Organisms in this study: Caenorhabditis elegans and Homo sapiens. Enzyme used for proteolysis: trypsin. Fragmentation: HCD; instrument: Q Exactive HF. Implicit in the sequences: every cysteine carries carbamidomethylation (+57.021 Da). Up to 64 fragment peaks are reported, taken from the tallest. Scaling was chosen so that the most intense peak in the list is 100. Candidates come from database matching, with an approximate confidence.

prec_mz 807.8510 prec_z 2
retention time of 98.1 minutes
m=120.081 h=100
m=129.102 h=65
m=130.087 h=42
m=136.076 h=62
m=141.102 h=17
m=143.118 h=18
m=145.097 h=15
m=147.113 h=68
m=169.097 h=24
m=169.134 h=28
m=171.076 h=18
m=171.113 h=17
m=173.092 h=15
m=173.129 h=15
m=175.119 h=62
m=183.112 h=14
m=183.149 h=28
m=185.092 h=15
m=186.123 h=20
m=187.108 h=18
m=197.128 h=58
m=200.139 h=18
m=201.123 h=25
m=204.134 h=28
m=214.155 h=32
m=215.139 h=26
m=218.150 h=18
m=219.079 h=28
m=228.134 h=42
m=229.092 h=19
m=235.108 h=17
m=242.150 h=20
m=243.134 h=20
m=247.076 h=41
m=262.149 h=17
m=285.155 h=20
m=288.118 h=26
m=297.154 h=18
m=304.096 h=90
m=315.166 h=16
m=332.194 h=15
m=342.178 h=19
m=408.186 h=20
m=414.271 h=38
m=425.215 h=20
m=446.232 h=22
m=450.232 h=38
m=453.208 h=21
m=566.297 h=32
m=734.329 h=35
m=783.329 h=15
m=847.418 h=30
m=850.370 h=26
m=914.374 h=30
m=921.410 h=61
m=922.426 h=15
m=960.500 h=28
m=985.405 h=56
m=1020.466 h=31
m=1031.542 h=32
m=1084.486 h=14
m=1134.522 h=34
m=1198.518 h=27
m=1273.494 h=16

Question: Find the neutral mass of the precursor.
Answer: Mass (neutral) 1613.687 Da, computed as (m/z − 1.00728) × 2.

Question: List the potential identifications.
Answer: DMGLNVAMM[Oxidation]ADSTSR
Conf.: near certain
Other candidates: -

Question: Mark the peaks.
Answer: {"175.119": "y1", "219.079": "a2", "247.076": "b2", "262.149": "y2", "285.155": "internal-GLN", "304.096": "b3", "450.232": "y4", "783.329": "y7", "850.370": "y8-CH4SO", "914.374": "y8", "921.410": "y9-CH4SO", "985.405": "y9", "1084.486": "y10", "1134.522": "y11-CH4SO", "1198.518": "y11"}

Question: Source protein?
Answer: V-type proton ATPase catalytic subunit A (vha-13, Q9XW92, Caenorhabditis elegans), residues 328 to 342.

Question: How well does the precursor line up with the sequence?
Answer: Taking 807.8497 as the calculated m/z, the error equals +1.7 ppm.

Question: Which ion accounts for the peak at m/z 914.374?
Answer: Ion: y8. m/z: 914.374. Corresponds to the last 8 residues (MMADSTSR), charge 1+.